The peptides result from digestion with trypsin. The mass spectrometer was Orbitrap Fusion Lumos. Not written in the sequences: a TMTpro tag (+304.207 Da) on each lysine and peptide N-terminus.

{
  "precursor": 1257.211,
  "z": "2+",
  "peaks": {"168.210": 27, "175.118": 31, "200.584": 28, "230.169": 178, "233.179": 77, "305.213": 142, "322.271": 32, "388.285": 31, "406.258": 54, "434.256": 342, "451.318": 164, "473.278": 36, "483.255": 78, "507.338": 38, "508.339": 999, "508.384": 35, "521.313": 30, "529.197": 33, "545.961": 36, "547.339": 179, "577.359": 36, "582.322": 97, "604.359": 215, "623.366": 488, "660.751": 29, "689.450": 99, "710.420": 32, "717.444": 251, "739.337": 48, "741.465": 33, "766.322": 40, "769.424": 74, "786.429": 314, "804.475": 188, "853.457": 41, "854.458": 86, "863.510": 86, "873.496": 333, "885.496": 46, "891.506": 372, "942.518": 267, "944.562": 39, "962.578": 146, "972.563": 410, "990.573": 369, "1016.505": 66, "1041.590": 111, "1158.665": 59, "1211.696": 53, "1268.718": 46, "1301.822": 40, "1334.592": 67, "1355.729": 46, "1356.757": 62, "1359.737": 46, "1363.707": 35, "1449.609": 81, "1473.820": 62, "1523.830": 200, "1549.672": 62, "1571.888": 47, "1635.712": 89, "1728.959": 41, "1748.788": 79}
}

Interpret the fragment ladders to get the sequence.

The precursor m/z of 1257.211 at charge 2+ translates to a neutral mass of 2512.407 Da.

For the y series, read from the C-terminus and start from water plus a proton (19.018):
y1 451.318: +432.300 = K(+304.21)
y2 508.339: +57.021 = G
y3 623.366: +115.027 = perhaps D
y4 786.429: +163.063 = Y
y5 885.496: +99.067 = V
y6 942.518: +57.022 = G
y7 1041.590: +99.072 = V
y9 1211.696: +170.106 = perhaps A + V, or G + L/I (order unknown)
y10 1268.718: +57.022 = G
y ion 1523.830: +255.112 = a gap, left open
MH+ minus the last y ion: 989.58 = a gap, left open

b ions in order from the N-terminus, measured from a proton (1.007):
b1 434.256: +433.249 = E with the terminal +304.21
b2 547.339: +113.083 = L/I
b3 604.359: +57.020 = G
b4 717.444: +113.085 = L/I
b5 804.475: +87.031 = S
b6 891.506: +87.031 = S
b7 990.573: +99.067 = V
b9 1158.665: +168.092 = perhaps A + P (order unknown)
b ion 1359.737: +201.072 = perhaps N + S (order unknown)
b ion 1571.888: +212.151 = perhaps L/I + V (order unknown)

Across the two ladders, b 1158.665 to the complement of y 1268.718: 87.04 = S
Across the two ladders, b 1359.737 to the complement of y 1211.696: 57.01 = G
Across the two ladders, b 1359.737 to the complement of y 1041.590: 113.10 = L/I

Together the steps give ELGLSSV{168.092}SGGLVGVY{115.027}GK, with each open stretch written as its mass. Mass does not tell L from I, so L stands for either.

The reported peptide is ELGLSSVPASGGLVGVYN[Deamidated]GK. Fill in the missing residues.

168.092 Da is PA, whose residues add up to 168.090.
115.027 Da is N[Deamidated], whose residues add up to 115.027.
Whole peptide: calculated 2512.403 Da, measured 2512.407.

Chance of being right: 99%
Labelled peaks: 508.339 is y2 | 623.366 is y3 | 972.563 is b7-H2O | 891.506 is b6 | 990.573 is b7 | 434.256 is b1 | 873.496 is b6-H2O | 786.429 is y4 | 942.518 is y6 | 717.444 is b4 | 604.359 is b3 | 1523.830 is y13 | 804.475 is b5 | 547.339 is b2 | 451.318 is y1 | 962.578 is a7 | 305.213 is intact tag | 1041.590 is y7 | 689.450 is a4 | 863.510 is a6 | 483.255 is internal PASGGL | 1158.665 is b9 | 406.258 is a1 | 1211.696 is y9 | 1571.888 is b14 | 1268.718 is y10 | 1359.737 is b12 | 885.496 is y5